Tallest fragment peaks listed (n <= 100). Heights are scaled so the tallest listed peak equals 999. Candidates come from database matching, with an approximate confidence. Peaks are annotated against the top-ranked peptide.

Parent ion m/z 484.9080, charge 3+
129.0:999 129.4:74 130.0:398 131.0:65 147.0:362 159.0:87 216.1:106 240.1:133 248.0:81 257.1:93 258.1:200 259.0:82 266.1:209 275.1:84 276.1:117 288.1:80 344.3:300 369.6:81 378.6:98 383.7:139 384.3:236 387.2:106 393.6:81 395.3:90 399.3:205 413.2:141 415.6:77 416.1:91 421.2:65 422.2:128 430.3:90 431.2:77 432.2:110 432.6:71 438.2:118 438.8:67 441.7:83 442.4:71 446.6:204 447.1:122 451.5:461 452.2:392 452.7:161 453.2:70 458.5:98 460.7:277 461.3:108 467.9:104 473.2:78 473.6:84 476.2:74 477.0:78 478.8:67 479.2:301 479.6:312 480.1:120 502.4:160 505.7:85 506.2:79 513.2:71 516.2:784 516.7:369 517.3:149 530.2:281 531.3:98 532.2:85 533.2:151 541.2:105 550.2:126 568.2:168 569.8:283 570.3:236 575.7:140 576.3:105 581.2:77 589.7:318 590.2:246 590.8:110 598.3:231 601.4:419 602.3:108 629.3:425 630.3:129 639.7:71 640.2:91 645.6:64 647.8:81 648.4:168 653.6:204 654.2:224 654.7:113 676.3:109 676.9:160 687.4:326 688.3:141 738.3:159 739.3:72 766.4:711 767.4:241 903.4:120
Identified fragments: 147.0 -> y1 | 275.1 -> y2 | 422.2 -> y3 | 550.2 -> y4 | 687.4 -> y5 | 344.3 -> y5^2 | 416.1 -> b4 | 530.2 -> b5 | 629.3 -> b6 | 766.4 -> b7 | 383.7 -> b7^2 | 903.4 -> b8 | 452.2 -> b8^2 | 516.2 -> b9^2 | 589.7 -> b10^2 | 129.0 -> y1-18 | 533.2 -> y4-17 | 513.2 -> b5-17 | 479.2 -> precursor-18^3 | 531.3 -> b5+i | 630.3 -> b6+i | 688.3 -> y5+i | 767.4 -> b7+i
Best match: DRSGNVHHQFQK
Assignment confidence: very strong, 99%
Modifications: none | Precursor error: +0.2 ppm | Intensity explained: 39% | Bond coverage: 8 of 11 | Observed mass: 1451.702 Da | Termini: one end was not made by the enzyme | Order taken from the database: D1-G4

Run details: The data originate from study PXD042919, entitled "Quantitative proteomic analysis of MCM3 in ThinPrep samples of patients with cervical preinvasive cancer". The material is from Homo sapiens. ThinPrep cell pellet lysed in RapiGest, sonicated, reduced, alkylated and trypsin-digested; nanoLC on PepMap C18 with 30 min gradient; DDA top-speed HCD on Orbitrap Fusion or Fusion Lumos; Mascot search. Sample conditions: material: cervical cytology cells (ThinPrep liquid-based sample); method: Orbitrap Fusion, DDA. Protease for the digest: trypsin. Expect fragment mass errors of up to 0.5 m/z.